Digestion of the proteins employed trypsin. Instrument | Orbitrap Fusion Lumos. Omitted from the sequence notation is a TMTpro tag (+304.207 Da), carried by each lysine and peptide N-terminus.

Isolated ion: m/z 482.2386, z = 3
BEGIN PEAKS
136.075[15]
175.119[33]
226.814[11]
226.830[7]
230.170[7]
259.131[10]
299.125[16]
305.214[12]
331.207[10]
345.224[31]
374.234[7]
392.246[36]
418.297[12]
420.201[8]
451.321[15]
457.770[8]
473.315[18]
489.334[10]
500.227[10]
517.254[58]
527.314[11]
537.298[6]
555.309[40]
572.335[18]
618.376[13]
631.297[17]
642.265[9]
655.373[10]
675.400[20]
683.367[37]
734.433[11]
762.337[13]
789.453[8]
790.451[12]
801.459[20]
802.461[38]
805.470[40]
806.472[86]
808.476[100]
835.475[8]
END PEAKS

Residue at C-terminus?
Residue: arginine (R).

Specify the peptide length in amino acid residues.
It has 9 residues.

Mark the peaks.
y1 (175.119) | y3 (420.201) | y4 (517.254) | y4++ (259.131) | y5 (631.297) | y6 (762.337) | b1 (392.246) | b2 (555.309) | b3 (683.367) | y4-NH3 (500.227) | b2-H2O (537.298) | a2 (527.314) | a3 (655.373) | imm Y (136.075) | intact tag (305.214)

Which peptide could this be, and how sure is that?
1. SYQMNPMNR, probability 99%

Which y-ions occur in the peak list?
y1, y3, y4, y5 and y6.

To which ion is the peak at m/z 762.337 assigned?
m/z 762.337: y6, the last 6 residues (MNPMNR), charge 1+.

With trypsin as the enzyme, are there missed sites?
There are none.

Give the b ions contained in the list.
b1, b2 and b3.